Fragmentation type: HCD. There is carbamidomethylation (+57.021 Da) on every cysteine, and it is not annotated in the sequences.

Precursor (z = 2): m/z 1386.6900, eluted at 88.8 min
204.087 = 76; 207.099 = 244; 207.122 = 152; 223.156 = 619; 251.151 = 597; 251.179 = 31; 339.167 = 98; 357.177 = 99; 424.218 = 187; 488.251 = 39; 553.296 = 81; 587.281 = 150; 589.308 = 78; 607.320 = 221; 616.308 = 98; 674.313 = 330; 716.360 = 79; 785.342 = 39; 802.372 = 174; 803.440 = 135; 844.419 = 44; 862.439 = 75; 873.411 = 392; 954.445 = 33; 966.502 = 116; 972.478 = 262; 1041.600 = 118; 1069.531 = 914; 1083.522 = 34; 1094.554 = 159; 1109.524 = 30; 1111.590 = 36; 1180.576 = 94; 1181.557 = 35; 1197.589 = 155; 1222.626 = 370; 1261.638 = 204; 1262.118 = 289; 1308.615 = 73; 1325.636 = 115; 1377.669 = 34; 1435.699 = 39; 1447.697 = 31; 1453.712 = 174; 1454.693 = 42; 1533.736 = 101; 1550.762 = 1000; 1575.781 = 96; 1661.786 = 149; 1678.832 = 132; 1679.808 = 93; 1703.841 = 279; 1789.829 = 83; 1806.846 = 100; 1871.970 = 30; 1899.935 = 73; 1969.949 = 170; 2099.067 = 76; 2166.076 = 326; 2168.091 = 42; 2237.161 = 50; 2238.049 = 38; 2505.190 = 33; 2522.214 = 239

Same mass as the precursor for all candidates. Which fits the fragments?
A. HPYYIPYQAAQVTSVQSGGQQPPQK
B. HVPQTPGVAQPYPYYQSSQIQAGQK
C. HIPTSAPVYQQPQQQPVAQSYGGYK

Option C: HIPTSAPVYQQPQQQPVAQSYGGYK.

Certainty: firm
Marked peaks: y(4) = 424.218 | y(5) +Y = 587.281 | y(6) +S = 674.313 | y(7) +Q = 802.372 | y(8) +A = 873.411 | y(9) +V = 972.478 | y(10) +P = 1069.531 | y(11) +Q = 1197.589 | y(12) +Q = 1325.636 | y(13) +Q = 1453.712 | y(14) +P = 1550.762 | y(15) +Q = 1678.832 | y(16) +Q = 1806.846 | y(17) +Y = 1969.949 | y(19) +PV = 2166.076 | y(19)^2+ = 1083.522 | y(23) = 2522.214 | y(23)^2+ = 1261.638 | b(2) +HI = 251.151 | b(6) = 607.320 | b(8) +PV = 803.440 | b(9) +Y = 966.502 | b(10) +Q = 1094.554 | b(11) +Q = 1222.626 | b(14) +PQQ = 1575.781 | b(15) +Q = 1703.841 | b(17) +PV = 1899.935 | b(19) +AQ = 2099.067 | y(7)-NH3 = 785.342 | y(11)-NH3 = 1180.576 | y(12)-NH3 = 1308.615 | y(13)-H2O = 1435.699 | y(14)-NH3 = 1533.736 | y(15)-NH3 = 1661.786 | y(16)-NH3 = 1789.829 | y(23)-NH3 = 2505.190 | b(6)-H2O = 589.308 | b(20)-H2O = 2168.091 | a(2) = 223.156 | a(17) = 1871.970 | parent-H2O^2+ = 1377.669 | int. PTSA = 357.177 | int. PVYQ = 488.251 | int. PTSAPV = 553.296 | int. PVYQQ = 616.308